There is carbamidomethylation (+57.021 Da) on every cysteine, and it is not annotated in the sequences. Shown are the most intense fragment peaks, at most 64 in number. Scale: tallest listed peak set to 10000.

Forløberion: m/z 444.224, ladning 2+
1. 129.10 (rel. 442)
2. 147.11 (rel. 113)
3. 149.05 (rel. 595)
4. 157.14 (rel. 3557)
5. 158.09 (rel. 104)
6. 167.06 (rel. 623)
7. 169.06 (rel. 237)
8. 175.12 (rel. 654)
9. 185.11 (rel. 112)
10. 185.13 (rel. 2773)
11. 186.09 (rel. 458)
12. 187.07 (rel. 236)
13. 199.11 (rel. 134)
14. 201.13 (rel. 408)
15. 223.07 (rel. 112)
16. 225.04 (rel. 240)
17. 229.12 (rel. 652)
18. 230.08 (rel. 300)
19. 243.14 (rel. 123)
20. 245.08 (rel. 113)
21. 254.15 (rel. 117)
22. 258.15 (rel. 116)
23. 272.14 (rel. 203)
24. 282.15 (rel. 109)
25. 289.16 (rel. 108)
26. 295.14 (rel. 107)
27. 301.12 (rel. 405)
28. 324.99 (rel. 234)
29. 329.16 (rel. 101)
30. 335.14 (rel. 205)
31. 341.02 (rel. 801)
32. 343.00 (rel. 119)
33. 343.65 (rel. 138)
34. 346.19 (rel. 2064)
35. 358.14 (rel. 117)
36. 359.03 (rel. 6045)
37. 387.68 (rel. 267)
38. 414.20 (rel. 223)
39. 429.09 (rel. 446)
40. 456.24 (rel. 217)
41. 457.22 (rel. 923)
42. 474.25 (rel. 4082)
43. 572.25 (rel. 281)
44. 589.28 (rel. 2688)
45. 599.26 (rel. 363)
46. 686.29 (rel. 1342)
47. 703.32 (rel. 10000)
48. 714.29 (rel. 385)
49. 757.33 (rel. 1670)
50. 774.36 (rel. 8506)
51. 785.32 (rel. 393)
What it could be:
* IANDQGNR: likely
* LANDQGNR: long shot
I/L variants: identical fragment masses.
Assignments for the leading candidate: 175.12 y1 | 289.16 y2 | 346.19 y3 | 474.25 y4 | 589.28 y5 | 295.14 y5^2+ | 703.32 y6 | 774.36 y7 | 387.68 y7^2+ | 185.13 b2 | 414.20 b4 | 158.09 y1-NH3 | 272.14 y2-NH3 | 329.16 y3-NH3 | 456.24 y4-H2O | 457.22 y4-NH3 | 572.25 y5-NH3 | 686.29 y6-NH3 | 343.65 y6-NH3^2+ | 757.33 y7-NH3 | 282.15 b3-NH3 | 157.14 a2 | 186.09 int AN | 230.08 int ND | 301.12 int AND | 358.14 int NDQ

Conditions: Organism of origin: Homo sapiens. Fragmentation method: HCD.